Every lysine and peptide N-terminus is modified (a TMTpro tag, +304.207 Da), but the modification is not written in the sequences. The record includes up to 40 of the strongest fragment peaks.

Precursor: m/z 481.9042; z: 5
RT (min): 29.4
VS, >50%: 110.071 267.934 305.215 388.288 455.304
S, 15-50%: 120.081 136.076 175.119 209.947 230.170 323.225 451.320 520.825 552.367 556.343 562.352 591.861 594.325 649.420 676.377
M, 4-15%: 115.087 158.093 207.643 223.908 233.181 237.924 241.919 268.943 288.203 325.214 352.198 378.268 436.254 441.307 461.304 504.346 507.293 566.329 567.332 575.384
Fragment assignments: 451.320 = y1 +K, 552.367 = y2 +T, 649.420 = y3 +P, 325.214 = y3^2+, 455.304 = b3^2+ +KTA, 520.825 = b4^2+ +M, 556.343 = b5^2+ +A, 591.861 = b6^2+ +A, 575.384 = internal AAK, 305.215 = intact tag
Suggested sequence: KTAMAAAKAPTK (confidence 99%)
Molecular formula: C83[13C]28H193N19[15N]8O27S
Calculated monoisotopic mass: 2404.4982 Da
Mass error: -5.6 ppm
Matched intensity: 37%
Bonds covered: 7 of 11
Protein's organism: Homo sapiens
Neutral mass: 2404.485 Da

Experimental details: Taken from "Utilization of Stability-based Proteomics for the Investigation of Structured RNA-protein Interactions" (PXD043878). The sample was taken from Homo sapiens. The sample was digested using trypsin. Setup: Orbitrap Exploris 480, HCD.